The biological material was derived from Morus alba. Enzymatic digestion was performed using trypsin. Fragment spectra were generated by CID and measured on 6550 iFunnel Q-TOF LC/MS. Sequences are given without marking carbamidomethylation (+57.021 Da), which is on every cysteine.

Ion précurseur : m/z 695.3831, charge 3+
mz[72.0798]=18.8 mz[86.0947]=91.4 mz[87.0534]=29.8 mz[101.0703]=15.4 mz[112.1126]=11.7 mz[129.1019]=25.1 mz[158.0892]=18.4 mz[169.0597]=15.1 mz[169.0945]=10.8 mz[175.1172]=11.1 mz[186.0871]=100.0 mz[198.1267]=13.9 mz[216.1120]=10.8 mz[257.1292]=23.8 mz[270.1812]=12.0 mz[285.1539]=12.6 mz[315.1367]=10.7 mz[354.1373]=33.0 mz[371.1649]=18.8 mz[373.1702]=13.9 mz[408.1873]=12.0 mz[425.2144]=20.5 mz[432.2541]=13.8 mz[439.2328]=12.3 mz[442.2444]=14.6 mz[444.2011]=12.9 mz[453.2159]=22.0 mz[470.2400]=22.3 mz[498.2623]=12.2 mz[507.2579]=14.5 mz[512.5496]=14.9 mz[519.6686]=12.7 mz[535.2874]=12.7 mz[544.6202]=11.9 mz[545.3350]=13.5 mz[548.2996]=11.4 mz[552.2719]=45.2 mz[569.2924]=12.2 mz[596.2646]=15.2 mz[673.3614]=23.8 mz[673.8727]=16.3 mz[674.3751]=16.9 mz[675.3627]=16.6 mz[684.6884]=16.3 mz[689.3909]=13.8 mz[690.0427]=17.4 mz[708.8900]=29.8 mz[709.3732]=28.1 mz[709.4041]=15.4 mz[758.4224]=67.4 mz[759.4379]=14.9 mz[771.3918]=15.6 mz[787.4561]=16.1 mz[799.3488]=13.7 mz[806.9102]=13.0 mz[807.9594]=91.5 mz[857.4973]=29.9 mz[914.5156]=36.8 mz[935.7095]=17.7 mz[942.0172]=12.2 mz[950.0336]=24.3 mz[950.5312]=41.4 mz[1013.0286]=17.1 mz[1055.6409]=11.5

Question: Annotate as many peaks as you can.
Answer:
175.1172	y1 +R
432.2541	y4 +VAS
545.3350	y5 +I
674.3751	y6 +E
787.4561	y7 +L
673.3614	y12(2+)
708.8900	y13(2+) +A
758.4224	y14(2+) +V
807.9594	y15(2+) +V
857.4973	y16(2+) +V
914.5156	y17(2+) +N
950.0336	y18(2+) +A
186.0871	b2 +AN
257.1292	b3 +A
371.1649	b4 +N
470.2400	b5 +V
169.0597	b2-NH3
354.1373	b4-NH3
453.2159	b5-NH3
552.2719	b6-NH3
689.3909	precursor-H2O(3+)
270.1812	VVA internal
285.1539	ANV internal
373.1702	EDK internal
72.0798	immonium V
86.0947	immonium L/I
950.5312	y18(2+)+i

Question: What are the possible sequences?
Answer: ANANVVVASVEDKLEIVASR
Match confidence: 99%